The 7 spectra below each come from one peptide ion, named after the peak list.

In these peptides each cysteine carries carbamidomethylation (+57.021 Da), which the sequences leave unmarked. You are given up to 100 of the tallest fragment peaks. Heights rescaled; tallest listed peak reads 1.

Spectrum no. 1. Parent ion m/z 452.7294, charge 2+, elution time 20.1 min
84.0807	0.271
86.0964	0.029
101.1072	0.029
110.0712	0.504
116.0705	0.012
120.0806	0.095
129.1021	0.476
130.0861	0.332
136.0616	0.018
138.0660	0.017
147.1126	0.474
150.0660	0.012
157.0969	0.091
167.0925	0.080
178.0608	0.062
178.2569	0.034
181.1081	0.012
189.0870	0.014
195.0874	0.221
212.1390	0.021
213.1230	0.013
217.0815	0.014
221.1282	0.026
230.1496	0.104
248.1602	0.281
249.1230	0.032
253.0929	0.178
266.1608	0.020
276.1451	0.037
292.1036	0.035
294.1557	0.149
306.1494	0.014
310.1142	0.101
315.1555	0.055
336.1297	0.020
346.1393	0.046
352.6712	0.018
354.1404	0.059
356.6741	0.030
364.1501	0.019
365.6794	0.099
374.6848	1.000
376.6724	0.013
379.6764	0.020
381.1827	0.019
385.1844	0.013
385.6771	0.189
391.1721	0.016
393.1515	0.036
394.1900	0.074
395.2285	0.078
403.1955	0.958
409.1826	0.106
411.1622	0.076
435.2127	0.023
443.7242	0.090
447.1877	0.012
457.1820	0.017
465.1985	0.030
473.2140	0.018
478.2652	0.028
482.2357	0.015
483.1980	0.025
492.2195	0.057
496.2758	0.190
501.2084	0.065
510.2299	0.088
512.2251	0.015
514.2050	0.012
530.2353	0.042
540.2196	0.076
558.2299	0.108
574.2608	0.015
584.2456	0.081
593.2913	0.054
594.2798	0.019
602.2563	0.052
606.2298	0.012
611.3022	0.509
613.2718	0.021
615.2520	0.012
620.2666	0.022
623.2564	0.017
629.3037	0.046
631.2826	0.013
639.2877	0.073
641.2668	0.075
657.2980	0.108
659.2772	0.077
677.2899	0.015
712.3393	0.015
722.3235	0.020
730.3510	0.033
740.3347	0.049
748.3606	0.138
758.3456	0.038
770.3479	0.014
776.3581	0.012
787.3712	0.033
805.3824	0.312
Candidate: VGHDTFTK (99%)
Theoretical neutral mass: 903.4450 Da; Precursor error: -0.9 ppm; Explained intensity: 85%; Backbone bonds with an ion: 7 of 7; Organism: Streptomyces avidinii
What each peak is: 374.6848 is y6^2+, 403.1955 is y7^2+, 611.3022 is y5, 110.0712 is immonium H, 129.1021 is a2, 147.1126 is y1, 130.0861 is y1-NH3, 805.3824 is y7, 248.1602 is y2, 84.0807 is immonium K-NH3, 195.0874 is internal GH, 496.2758 is y4, 253.0929 is internal HD, 294.1557 is b3, 748.3606 is y6, 657.2980 is b6, 409.1826 is b4, 230.1496 is y2-H2O, 310.1142 is internal GHD, 365.6794 is y6-H2O^2+, 120.0806 is immonium F, 157.0969 is b2, 443.7242 is p-H2O^2+, 510.2299 is b5, 167.0925 is internal GH-CO, 395.2285 is y3, 411.1622 is internal GHDT, 394.1900 is y7-H2O^2+, 639.2877 is b6-H2O, 501.2084 is internal HDTF, 354.1404 is internal HDT, 492.2195 is b5-H2O, 593.2913 is y5-H2O, 740.3347 is b7-H2O, 346.1393 is internal DTF-H2O, 629.3037 is a6, 758.3456 is b7, 276.1451 is b3-H2O, 787.3712 is y7-H2O, 730.3510 is y6-H2O, 249.1230 is internal TF, 465.1985 is internal DTFT, 101.1072 is immonium K, 478.2652 is y4-H2O, 221.1282 is internal TF-CO, 266.1608 is a3, 379.6764 is b7^2+, 336.1297 is internal HDT-H2O, 364.1501 is internal DTF, 594.2798 is y5-NH3, 391.1721 is b4-H2O, 482.2357 is a5, 217.0815 is internal DT, 189.0870 is internal DT-CO

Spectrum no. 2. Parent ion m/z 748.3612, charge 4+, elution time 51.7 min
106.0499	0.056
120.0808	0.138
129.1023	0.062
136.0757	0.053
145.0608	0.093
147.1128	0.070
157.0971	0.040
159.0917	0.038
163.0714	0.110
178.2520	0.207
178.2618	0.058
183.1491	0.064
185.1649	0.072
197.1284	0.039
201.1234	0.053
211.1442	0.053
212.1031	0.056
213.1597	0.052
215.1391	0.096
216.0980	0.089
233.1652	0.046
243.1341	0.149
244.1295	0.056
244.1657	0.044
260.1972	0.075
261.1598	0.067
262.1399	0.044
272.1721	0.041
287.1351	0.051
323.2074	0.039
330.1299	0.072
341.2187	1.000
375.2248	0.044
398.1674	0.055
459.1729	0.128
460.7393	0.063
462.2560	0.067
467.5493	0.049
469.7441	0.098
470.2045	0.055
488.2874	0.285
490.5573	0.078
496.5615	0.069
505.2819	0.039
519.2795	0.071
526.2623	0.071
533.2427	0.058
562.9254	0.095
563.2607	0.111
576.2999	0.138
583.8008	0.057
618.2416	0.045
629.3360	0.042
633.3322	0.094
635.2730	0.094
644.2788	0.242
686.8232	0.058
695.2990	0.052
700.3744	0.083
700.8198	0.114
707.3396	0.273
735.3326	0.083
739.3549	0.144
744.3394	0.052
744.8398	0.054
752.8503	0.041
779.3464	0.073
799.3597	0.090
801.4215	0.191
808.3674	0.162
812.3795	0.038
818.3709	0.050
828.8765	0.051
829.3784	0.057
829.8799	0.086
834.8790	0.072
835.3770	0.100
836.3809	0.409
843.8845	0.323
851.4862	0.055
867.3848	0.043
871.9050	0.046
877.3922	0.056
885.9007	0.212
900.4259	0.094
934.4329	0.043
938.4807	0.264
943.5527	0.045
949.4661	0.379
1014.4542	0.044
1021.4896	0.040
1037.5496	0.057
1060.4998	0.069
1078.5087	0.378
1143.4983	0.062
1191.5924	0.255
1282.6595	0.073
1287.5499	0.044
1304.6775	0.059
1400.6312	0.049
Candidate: PNGEKPDEFESGISQALLELEMNSDLK (99%)
Theoretical neutral mass: 2989.4226 Da; Precursor error: -2.3 ppm; Explained intensity: 48%; Backbone bonds with an ion: 21 of 26; Organism: Homo sapiens
What each peak is: 836.3809 is y7, 949.4661 is y8, 1078.5087 is y9, 843.8845 is b16^2+, 707.3396 is y6, 1191.5924 is y10, 644.2788 is b12^2+, 808.3674 is b15^2+, 243.1341 is internal LE, 120.0808 is immonium F, 576.2999 is y5, 700.8198 is b13^2+, 835.3770 is b16-NH3^2+, 215.1391 is internal LE-CO, 900.4259 is b17^2+, 635.2730 is b12-H2O^2+, 145.0608 is internal SG, 799.3597 is b15-H2O^2+, 216.0980 is internal SQ, 735.3326 is b14-H2O^2+, 260.1972 is y2, 834.8790 is b16-H2O^2+, 526.2623 is b5, 147.1128 is y1, 1060.4998 is y9-H2O, 462.2560 is y4, 129.1023 is y1-H2O, 1143.4983 is b10, 1304.6775 is y11, 212.1031 is b2, 398.1674 is b4, 744.8398 is b14^2+ isotope, 201.1234 is internal IS, 744.3394 is b14^2+, 287.1351 is internal SQA, 818.3709 is y7-H2O, 1400.6312 is b13, 618.2416 is internal PDEFE, 1287.5499 is b12, 1014.4542 is b9, 375.2248 is y3, 867.3848 is b8, 1021.4896 is b19^2+

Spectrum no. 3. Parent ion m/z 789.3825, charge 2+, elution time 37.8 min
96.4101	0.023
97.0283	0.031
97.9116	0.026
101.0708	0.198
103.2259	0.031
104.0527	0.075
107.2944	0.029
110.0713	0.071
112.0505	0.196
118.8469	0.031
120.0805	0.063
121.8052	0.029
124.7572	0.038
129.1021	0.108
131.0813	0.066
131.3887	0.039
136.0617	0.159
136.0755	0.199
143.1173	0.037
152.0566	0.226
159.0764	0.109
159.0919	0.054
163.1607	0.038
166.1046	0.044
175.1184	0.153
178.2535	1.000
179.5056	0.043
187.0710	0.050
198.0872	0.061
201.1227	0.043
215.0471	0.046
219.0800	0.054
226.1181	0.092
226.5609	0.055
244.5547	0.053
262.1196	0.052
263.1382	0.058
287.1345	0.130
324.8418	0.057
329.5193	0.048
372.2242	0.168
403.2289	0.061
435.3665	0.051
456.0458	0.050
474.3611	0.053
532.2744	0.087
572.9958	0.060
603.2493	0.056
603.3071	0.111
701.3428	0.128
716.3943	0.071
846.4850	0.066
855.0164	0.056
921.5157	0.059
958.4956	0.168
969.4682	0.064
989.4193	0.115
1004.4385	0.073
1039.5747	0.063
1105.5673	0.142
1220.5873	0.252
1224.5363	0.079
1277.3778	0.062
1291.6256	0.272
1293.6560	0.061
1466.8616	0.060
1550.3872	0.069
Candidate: SAQADFNQLAELDR (99%)
Theoretical neutral mass: 1576.7481 Da; Precursor error: +1.5 ppm; Explained intensity: 31%; Backbone bonds with an ion: 10 of 13; Organism: Homo sapiens
What each peak is: 1291.6256 is y11, 1220.5873 is y10, 101.0708 is immonium Q, 958.4956 is y8, 175.1184 is y1, 1105.5673 is y9, 287.1345 is b3, 701.3428 is y12-H2O^2+, 603.3071 is y5, 159.0764 is b2, 532.2744 is y4, 716.3943 is y6, 131.0813 is a2, 120.0805 is immonium F, 403.2289 is y3

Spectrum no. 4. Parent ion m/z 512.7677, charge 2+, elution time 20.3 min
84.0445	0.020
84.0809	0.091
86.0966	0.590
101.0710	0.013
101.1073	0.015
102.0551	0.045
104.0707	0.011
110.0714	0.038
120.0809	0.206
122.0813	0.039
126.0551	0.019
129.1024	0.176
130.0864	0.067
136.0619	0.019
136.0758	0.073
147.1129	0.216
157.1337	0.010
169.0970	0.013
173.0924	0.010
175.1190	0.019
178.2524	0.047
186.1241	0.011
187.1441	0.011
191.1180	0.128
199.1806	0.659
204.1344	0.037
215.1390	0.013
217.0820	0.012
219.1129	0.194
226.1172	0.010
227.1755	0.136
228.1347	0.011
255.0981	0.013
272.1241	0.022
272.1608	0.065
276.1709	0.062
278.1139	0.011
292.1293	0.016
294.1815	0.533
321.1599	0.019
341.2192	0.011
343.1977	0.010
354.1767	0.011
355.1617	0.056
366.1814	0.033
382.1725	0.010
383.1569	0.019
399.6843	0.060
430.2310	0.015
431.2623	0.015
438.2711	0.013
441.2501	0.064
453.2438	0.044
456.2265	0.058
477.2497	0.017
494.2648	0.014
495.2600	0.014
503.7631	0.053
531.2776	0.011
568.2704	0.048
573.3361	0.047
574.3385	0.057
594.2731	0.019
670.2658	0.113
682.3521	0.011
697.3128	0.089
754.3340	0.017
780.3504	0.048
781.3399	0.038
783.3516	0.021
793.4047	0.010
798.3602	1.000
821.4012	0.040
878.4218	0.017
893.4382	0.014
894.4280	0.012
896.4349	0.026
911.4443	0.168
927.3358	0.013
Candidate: LITEDVQGK + a sodium ion in place of a proton (+21.982 Da) (site open) (90%)
Organism: Homo sapiens
What each peak is: 798.3602 is y7, 199.1806 is a2, 86.0966 is immonium L/I, 147.1129 is y1, 129.1024 is y1-H2O, 911.4443 is y8, 227.1755 is b2, 84.0809 is immonium K-NH3, 697.3128 is y6, 130.0864 is y1-NH3, 399.6843 is y7^2+, 456.2265 is y8^2+, 503.7631 is p-H2O^2+, 568.2704 is y5, 780.3504 is y7-H2O, 102.0551 is immonium E, 821.4012 is b7, 781.3399 is y7-NH3, 204.1344 is y2, 84.0445 is immonium E-H2O, 594.2731 is b5, 878.4218 is b8, 431.2623 is y4, 101.1073 is immonium K, 893.4382 is y8-H2O, 215.1390 is internal IT, 101.0710 is immonium Q, 187.1441 is internal IT-CO, 186.1241 is y2-H2O, 228.1347 is internal VQ, 793.4047 is a7

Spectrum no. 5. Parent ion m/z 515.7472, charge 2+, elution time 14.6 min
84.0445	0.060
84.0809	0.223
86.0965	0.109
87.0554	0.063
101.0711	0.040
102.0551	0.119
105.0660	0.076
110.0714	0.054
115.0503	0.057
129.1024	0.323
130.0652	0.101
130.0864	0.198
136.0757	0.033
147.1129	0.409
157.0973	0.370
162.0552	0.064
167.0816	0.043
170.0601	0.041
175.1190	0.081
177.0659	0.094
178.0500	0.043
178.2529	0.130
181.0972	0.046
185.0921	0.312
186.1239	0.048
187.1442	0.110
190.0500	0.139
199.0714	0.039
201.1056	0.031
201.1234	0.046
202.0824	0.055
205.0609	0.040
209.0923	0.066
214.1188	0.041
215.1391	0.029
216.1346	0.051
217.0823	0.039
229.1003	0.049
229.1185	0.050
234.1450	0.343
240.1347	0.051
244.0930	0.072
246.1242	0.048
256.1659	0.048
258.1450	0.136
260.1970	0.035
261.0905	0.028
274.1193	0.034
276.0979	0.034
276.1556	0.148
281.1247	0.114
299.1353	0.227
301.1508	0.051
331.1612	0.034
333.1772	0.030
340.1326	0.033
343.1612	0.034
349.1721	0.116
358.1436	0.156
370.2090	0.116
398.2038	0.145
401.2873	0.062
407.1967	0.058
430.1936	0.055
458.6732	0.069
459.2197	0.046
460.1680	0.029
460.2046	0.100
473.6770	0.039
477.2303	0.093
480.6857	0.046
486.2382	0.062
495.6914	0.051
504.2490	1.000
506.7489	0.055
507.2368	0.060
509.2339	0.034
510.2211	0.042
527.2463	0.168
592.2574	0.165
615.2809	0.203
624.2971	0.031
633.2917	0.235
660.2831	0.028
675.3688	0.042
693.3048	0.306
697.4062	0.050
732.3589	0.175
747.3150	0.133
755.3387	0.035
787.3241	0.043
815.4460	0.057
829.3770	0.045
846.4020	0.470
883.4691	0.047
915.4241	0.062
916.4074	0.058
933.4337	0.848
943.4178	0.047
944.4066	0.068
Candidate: PSNVEPMEK (99%)
Theoretical neutral mass: 1029.4801 Da; Precursor error: -0.2 ppm; Explained intensity: 65%; Backbone bonds with an ion: 8 of 8; Organism: Homo sapiens
What each peak is: 504.2490 is y4, 933.4337 is y8, 846.4020 is y7, 147.1129 is y1, 157.0973 is a2, 129.1024 is y1-H2O, 185.0921 is b2, 633.2917 is y5, 299.1353 is b3, 84.0809 is immonium K-NH3, 615.2809 is y5-H2O, 130.0864 is y1-NH3, 732.3589 is y6, 527.2463 is b5, 358.1436 is internal EPM, 276.1556 is y2, 398.2038 is b4, 258.1450 is y2-H2O, 102.0551 is immonium E, 370.2090 is a4, 281.1247 is b3-H2O, 87.0554 is immonium N, 915.4241 is y8-H2O, 486.2382 is y4-H2O, 507.2368 is p-NH3^2+, 84.0445 is immonium E-H2O, 916.4074 is y8-NH3, 407.1967 is y3, 430.1936 is internal SNVE, 202.0824 is internal SN, 301.1508 is internal SNV, 229.1185 is internal VE, 229.1003 is internal PM, 186.1239 is internal NV-CO, 201.1234 is internal VE-CO, 829.3770 is y7-NH3, 167.0816 is b2-H2O, 510.2211 is b5-NH3, 214.1188 is internal NV, 755.3387 is b7, 509.2339 is b5-H2O, 343.1612 is internal NVE, 340.1326 is internal EPM-H2O, 201.1056 is internal PM-CO, 624.2971 is b6, 261.0905 is internal ME

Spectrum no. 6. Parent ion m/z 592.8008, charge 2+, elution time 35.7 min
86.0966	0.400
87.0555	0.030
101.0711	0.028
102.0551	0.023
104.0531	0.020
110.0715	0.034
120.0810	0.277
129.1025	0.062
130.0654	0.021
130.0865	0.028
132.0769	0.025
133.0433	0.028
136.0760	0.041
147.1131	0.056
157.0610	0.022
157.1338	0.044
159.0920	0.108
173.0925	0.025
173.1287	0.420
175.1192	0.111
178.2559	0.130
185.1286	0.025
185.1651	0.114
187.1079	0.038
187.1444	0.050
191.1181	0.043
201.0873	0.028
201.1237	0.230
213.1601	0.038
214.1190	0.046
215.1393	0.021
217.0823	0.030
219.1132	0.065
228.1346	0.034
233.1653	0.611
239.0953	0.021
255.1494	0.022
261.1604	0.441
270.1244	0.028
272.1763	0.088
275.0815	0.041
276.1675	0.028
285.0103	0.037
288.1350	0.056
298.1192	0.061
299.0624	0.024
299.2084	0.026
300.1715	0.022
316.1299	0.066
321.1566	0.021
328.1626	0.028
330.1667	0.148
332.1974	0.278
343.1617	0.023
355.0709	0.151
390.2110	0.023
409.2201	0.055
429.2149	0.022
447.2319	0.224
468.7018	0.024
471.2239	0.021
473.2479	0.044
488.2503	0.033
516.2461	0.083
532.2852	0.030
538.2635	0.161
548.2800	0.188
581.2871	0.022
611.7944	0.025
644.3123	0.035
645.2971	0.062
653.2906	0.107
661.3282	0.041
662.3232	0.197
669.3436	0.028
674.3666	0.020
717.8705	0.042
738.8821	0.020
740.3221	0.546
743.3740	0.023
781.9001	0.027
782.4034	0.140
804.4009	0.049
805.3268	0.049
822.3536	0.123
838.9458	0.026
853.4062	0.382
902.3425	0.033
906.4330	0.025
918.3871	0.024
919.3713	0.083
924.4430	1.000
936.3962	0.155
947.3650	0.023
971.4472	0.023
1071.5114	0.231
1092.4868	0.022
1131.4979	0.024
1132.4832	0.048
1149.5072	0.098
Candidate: IFALSDEAYR (99%)
Theoretical neutral mass: 1183.5873 Da; Precursor error: -0.2 ppm; Explained intensity: 58%; Backbone bonds with an ion: 8 of 9; Organism: Homo sapiens
What each peak is: 924.4430 is y8, 233.1653 is a2, 740.3221 is y6, 261.1604 is b2, 173.1287 is internal LS-CO, 86.0966 is immonium L/I, 853.4062 is y7, 332.1974 is b3, 120.0810 is immonium F, 1071.5114 is y9, 201.1237 is internal LS, 538.2635 is y4, 175.1192 is y1, 653.2906 is y5, 219.1132 is internal FA, 409.2201 is y3, 157.1338 is internal AL-CO, 191.1181 is internal FA-CO, 136.0760 is immonium Y, 201.0873 is internal EA, 185.1286 is internal AL, 906.4330 is y8-H2O, 173.0925 is internal EA-CO, 102.0551 is immonium E, 321.1566 is y2-NH3

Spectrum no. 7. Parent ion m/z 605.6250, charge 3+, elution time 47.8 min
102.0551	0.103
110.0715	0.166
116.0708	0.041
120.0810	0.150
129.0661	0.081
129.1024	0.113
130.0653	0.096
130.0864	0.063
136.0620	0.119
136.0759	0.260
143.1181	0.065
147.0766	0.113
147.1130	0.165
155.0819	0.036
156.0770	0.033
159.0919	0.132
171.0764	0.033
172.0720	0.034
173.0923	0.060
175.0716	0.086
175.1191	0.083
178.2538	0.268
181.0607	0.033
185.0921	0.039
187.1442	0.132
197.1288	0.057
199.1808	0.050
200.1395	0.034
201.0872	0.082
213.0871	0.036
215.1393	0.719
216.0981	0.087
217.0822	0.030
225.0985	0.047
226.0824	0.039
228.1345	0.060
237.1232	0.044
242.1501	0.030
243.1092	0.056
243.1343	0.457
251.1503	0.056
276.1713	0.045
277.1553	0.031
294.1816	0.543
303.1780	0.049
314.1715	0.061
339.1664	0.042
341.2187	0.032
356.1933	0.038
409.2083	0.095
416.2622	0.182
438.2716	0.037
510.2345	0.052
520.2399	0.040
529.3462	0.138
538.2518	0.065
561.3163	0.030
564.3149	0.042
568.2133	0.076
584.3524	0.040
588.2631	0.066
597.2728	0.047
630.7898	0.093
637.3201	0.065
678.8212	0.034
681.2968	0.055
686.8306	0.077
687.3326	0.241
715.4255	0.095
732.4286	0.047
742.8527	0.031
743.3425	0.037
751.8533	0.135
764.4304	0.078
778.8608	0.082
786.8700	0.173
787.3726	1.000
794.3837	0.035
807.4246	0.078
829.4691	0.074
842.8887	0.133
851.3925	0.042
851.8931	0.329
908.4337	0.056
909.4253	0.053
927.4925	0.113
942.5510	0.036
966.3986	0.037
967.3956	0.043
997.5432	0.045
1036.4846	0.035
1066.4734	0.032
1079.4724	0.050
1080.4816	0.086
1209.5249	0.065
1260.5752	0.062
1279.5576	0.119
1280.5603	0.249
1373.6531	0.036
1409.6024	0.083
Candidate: LEAELGNMQGLVEDFK, carrying a sodium ion in place of a proton (+21.982 Da) at an undetermined site (90%)
Organism: Homo sapiens
What each peak is: 215.1393 is a2, 294.1816 is y2, 243.1343 is b2, 786.8700 is y14^2+, 147.1130 is y1, 120.0810 is immonium F, 129.1024 is y1-H2O, 102.0551 is immonium E, 409.2083 is y3, 807.4246 is y7, 637.3201 is y5, 538.2518 is y4, 130.0864 is y1-NH3, 314.1715 is b3, 276.1713 is y2-H2O, 851.3925 is y15^2+, 520.2399 is y4-H2O, 277.1553 is y2-NH3

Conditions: Source species: Homo sapiens. The study examines how ACAD10 and ACAD11 metabolize 4-hydroxy fatty acids and how ACAD10 is internally cleaved during maturation. This dataset contains proteomic analysis of HA-tagged ACAD10 pulled down from HepG2 cells, used to map the internal cleavage site of ACAD10 by searching with trypsin or GluC (semi-specific) digestion settings. The sample: material: cell lysate affinity pull-down; extract: anti-HA pull-down. Protein cleavage by trypsin. The spectra come from Orbitrap Fusion Lumos, and fragmentation was by HCD.